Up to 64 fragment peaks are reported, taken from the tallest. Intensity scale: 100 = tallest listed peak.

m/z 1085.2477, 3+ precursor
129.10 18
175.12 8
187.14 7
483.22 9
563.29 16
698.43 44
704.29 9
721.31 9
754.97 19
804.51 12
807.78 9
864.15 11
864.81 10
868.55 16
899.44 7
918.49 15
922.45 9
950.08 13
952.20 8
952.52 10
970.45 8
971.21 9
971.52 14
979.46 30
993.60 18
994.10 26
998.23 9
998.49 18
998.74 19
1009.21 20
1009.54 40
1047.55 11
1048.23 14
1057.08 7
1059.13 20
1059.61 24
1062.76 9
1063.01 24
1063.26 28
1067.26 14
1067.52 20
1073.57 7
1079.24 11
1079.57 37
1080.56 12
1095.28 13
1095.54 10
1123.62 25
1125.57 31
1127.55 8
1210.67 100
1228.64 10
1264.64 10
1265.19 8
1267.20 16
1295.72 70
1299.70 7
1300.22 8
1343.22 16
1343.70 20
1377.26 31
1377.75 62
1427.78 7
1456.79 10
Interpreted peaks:
y(1) 175.12
y(12)^2 698.43
y(13)^2 754.97
y(14)^2 804.51
y(15)^2 868.55
y(16)^2 950.08
y(17)^2 993.60
y(18)^2 1059.13
y(19)^2 1123.62
y(20)^2 1210.67
y(21)^2 1267.20
y(22)^2 1295.72
y(23)^2 1377.26
y(24)^2 1427.78
y(26)^3 1009.21
y(27)^3 1047.55
b(7) 721.31
b(5)-18 483.22
b(7)-17 704.29
prec-18^3 1079.24
prec-17^3 1079.57
y(17)^2 isotope 994.10
y(26)^3 isotope 1009.54
y(23)^2 isotope 1377.75
Leading candidate: IDNGTYGIC[Propionamide]EMSYKVIPILRLEAIPFAR (85%)
Modifications: propionamide on C9 | Theoretical neutral mass: 3252.7039 Da | Share of listed intensity explained: 54% | Bonds covered: 16 of 27 | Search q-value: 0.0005 | Protein match: Transcriptional regulator, TraR/DksA family (Amuc_0096, B2ULP7) | Location: 135-162 | Residues whose order the peaks leave open: N3-G4, P17-A27

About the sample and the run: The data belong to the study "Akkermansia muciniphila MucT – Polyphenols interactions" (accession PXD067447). Source organism: Akkermansia muciniphila ATCC BAA-835. Cell pellets lysed by sonication in Tris buffer, proteins reduced, alkylated and trypsin digested; peptides analysed by nanoLC-MS/MS on an nLC1000 with an Orbitrap Exploris 480. Sample conditions: strain: MucT (ATCC BAA-835); material: cells; medium: basal medium; treatment: vehicle control; time: 21 h. The protein sample was treated with trypsin for digestion. Data were collected with HCD fragmentation on Orbitrap Exploris 480.